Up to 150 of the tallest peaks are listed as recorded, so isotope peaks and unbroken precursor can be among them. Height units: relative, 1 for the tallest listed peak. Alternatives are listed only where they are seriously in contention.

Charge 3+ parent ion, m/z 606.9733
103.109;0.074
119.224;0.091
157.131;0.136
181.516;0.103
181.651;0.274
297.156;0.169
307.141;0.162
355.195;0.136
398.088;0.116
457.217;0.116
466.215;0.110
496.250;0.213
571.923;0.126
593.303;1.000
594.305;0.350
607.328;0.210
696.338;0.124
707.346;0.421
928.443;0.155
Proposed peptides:
1. SGPLMDLVDALNPGTYR	probable, 90%
PTMs: none
Precursor error: -0.1 ppm
Intensity explained: 63%
Neutral mass: 1817.898 Da
Residues the ladder does not order: S1-L4, M5-D9, A10-L11, G14-R17
Fragment ions:
297.156 y5²⁺
355.195 b4
496.250 y4
593.303 y5
594.305 y5 iso1
696.338 b7-H2O
707.346 y6
928.443 b9

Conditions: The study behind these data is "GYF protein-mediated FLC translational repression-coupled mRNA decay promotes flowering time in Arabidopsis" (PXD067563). Derived from Arabidopsis thaliana. The sample: material: seedlings; time: 1 week old; genotype: wild type; treatment: GFP-Trap pull-down; extract: GFP-Trap immunoprecipitate, on-bead digest. Digested with trypsin. Spectra were recorded on Orbitrap Eclipse using HCD fragmentation.